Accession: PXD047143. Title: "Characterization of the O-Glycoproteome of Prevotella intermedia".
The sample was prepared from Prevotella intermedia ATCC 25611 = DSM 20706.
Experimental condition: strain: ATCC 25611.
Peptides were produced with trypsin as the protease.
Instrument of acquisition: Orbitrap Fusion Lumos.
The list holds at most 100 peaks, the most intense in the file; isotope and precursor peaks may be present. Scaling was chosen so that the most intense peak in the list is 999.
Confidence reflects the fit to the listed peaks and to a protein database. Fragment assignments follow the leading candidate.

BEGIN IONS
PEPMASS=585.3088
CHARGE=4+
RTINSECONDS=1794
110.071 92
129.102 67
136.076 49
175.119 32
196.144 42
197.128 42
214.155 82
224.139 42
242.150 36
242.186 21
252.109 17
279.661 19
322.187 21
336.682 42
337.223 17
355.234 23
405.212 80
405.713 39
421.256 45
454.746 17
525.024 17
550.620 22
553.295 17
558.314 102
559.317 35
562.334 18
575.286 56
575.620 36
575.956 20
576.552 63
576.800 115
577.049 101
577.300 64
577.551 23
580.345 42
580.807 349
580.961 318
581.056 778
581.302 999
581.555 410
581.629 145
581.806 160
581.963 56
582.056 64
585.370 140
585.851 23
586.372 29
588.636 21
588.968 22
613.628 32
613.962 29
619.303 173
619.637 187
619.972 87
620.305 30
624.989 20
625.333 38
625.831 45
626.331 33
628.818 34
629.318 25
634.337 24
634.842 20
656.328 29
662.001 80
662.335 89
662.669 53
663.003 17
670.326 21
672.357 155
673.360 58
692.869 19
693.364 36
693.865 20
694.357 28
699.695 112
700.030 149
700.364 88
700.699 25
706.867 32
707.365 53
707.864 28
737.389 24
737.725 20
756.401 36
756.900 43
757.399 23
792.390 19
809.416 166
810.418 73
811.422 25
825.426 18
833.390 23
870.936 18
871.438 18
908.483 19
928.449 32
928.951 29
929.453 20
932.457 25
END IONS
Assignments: y1 +R (175.119); y2 +F (322.187); y3 +V (421.256); y4 +H (558.314); y4(2+) (279.661); y5 +N (672.357); y5(2+) (336.682); y6 +H (809.416); y6(2+) (405.212); y7 +V (908.483); y7(2+) (454.746); y10(2+) +ANY (628.818); y14(2+) (870.936); y14(3+) (580.961); y15(2+) +D (928.449); y15(3+) (619.303); y16(3+) +K (662.001); y17(3+) +L (699.695); y17(4+) (525.024); y18(3+) +L (737.389); y18(4+) (553.295); b2 +QL (242.150); b3 +L (355.234); b11(2+) (634.337); y6-NH3 (792.390); b2-H2O (224.139); b3-H2O (337.223); b5-H2O (580.345); b11-H2O(2+) (625.333); b11-NH3(2+) (625.831); b12-H2O(2+) (706.867); b12-NH3(2+) (707.365); b13-H2O(2+) (756.401); b13-NH3(2+) (756.900); b14-NH3(2+) (825.426); a2 (214.155); precursor-H2O(4+) (580.807); precursor-NH3(4+) (581.056); internal LK (242.186); internal HN (252.109); Imm-H (110.071); Imm-Y (136.076); y6(2+) isotope (405.713); y4 isotope (559.317); precursor-NH3(4+) isotope (581.302); precursor-NH3(4+) 2nd isotope (581.555); precursor-NH3(4+) 3rd isotope (581.806); y15(3+) isotope (619.637); y15(3+) 2nd isotope (619.972); y15(3+) 3rd isotope (620.305); b11-NH3(2+) isotope (626.331); y10(2+) isotope (629.318); b11(2+) isotope (634.842); y16(3+) isotope (662.335); y16(3+) 2nd isotope (662.669); y16(3+) 3rd isotope (663.003); y5 isotope (673.360); y17(3+) isotope (700.030); y17(3+) 2nd isotope (700.364); y17(3+) 3rd isotope (700.699); b12-NH3(2+) isotope (707.864); y18(3+) isotope (737.725); b13-NH3(2+) isotope (757.399); y6 isotope (810.418); y6 2nd isotope (811.422); y14(2+) isotope (871.438); y15(2+) isotope (928.951); y15(2+) 2nd isotope (929.453)
Best match: QLLKDNRVDANYVHNHVFR (99%)
Molecular formula: C103H160N34O29
Intensity explained: 81%
Precursor neutral mass: 2337.206 Da
Residues the ladder does not order: N6-D9, A10-N11